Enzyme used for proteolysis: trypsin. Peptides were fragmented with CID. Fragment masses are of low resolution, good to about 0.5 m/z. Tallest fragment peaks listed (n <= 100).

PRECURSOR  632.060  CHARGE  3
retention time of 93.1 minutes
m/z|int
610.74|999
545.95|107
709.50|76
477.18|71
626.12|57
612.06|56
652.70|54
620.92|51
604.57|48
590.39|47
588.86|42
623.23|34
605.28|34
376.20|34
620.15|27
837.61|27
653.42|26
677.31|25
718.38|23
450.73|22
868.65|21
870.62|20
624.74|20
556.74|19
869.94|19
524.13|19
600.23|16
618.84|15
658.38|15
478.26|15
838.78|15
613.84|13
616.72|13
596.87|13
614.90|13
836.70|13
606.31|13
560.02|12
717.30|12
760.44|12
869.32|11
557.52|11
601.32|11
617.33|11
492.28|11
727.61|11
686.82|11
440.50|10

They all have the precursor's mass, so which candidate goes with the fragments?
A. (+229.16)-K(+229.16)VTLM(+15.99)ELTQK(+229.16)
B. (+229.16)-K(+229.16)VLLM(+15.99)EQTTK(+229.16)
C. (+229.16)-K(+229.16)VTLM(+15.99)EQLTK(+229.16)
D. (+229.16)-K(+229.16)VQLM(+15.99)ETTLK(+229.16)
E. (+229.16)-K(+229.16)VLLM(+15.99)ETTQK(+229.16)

(+229.16)-K(+229.16)VTLM(+15.99)EQLTK(+229.16) (C). Matching b and y ions: 9 for A, 6 for B, 12 for C, 6 for D and 5 for E.

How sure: almost certain
Annotated peaks: 376.20 (y1), 477.18 (y2), 590.39 (y3), 718.38 (y4), 450.73 (b4(2+)), 588.86 (b6(2+)), 709.50 (b8(2+)), 478.26 (y2 M+1)